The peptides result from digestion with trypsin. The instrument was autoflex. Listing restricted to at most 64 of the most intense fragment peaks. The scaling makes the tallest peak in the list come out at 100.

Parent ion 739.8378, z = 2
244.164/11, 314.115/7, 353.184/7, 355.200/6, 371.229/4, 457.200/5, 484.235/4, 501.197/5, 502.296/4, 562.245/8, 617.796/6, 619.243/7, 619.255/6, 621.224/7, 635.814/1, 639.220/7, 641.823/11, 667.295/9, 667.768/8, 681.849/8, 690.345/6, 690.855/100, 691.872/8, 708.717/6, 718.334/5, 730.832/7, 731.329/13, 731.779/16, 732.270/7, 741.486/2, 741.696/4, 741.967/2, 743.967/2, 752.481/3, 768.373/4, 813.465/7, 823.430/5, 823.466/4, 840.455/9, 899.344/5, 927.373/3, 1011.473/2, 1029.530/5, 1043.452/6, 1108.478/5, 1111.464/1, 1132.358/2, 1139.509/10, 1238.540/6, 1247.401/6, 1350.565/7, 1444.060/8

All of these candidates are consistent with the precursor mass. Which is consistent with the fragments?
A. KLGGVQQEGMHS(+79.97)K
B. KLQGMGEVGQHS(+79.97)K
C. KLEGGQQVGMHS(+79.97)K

Option C. Per candidate, the matched b and y ions number 5 for A, 3 for B and 7 for C.

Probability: 0.99
Peak annotations: 314.115 [y2]; 371.229 [b3]; 484.235 [y4-H3PO4]; 617.796 [b12-H3PO4²⁺]; 619.255 [y11²⁺]; 621.224 [y5-H2O]; 639.220 [y5]; 667.295 [y12-NH3²⁺]; 690.855 [p-H3PO4²⁺]; 730.832 [p-H2O²⁺]; 731.329 [p-NH3²⁺]; 768.373 [y7-H3PO4]; 823.430 [b8-NH3]; 840.455 [b8]; 1011.473 [b10-NH3]; 1108.478 [y10]; 1139.509 [y11-H3PO4]; 1350.565 [y12]